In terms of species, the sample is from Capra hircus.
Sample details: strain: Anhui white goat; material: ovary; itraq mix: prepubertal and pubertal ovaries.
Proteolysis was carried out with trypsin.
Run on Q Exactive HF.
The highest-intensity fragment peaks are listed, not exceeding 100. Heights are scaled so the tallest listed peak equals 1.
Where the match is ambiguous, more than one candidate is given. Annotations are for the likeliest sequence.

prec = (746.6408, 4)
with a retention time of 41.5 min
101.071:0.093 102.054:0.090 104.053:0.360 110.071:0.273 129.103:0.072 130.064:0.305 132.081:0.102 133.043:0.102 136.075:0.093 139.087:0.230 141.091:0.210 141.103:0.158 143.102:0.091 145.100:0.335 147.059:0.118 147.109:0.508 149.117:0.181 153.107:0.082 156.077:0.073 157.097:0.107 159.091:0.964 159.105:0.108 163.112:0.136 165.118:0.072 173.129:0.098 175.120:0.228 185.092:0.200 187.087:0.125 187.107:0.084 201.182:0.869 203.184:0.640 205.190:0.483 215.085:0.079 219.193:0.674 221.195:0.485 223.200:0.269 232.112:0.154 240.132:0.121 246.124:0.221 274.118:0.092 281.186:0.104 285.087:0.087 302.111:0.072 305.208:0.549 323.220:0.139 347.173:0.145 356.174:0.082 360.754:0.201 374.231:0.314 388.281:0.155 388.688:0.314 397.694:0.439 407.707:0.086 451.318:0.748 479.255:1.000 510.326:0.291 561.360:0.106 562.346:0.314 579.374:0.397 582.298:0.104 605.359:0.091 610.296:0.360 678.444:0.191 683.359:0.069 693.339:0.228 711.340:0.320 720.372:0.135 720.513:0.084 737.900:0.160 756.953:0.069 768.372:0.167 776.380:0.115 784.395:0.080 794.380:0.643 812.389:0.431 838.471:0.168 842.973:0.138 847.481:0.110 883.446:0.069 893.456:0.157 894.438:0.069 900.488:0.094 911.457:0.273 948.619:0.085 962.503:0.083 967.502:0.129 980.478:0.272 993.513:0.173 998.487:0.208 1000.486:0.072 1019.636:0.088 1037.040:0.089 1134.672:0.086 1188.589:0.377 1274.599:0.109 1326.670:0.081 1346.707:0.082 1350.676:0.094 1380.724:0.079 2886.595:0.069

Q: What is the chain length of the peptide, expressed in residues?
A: Number of residues: 17.

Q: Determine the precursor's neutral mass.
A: (m/z − 1.00728) × 4 = 2982.534 Da.

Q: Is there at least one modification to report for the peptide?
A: Yes, it is modified: an iTRAQ 8-plex tag on the N-terminus, propionamide on C1, an iTRAQ 8-plex tag on K11, carbamidomethylation on C14 and an iTRAQ 8-plex tag on K17.

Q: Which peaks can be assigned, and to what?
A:
* 451.318 = y1
* 579.374 = y2
* 678.444 = y3
* 838.471 = y4
* 756.953 = y7^2
* 842.973 = y9^2
* 900.488 = y10^2
* 1037.040 = y12^2
* 479.255 = b1
* 610.296 = b2
* 711.340 = b3
* 812.389 = b4
* 911.457 = b5
* 998.487 = b6
* 561.360 = y2-H2O
* 562.346 = y2-NH3
* 794.380 = b4-H2O
* 980.478 = b6-H2O
* 582.298 = a2
* 784.395 = a4
* 101.071 = immonium Q
* 102.054 = immonium E
* 104.053 = immonium M
* 133.043 = immonium C(cam)
* 159.091 = immonium W

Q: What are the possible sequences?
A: (itraq8)-C(pam)MTTVSWDGDK(itraq8)LEC(cam)VQK(itraq8) - probable

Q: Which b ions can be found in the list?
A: b1, b2, b3, b4, b5 and b6.

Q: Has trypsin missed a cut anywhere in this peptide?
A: Yes, 1: after K11.

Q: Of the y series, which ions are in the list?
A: y1, y2, y3, y4, y7, y9, y10 and y12.

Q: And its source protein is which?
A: Retinol binding protein 1 (CRBP1, A0A075VRE8), residues 83 to 99 (shared; other genes: 1).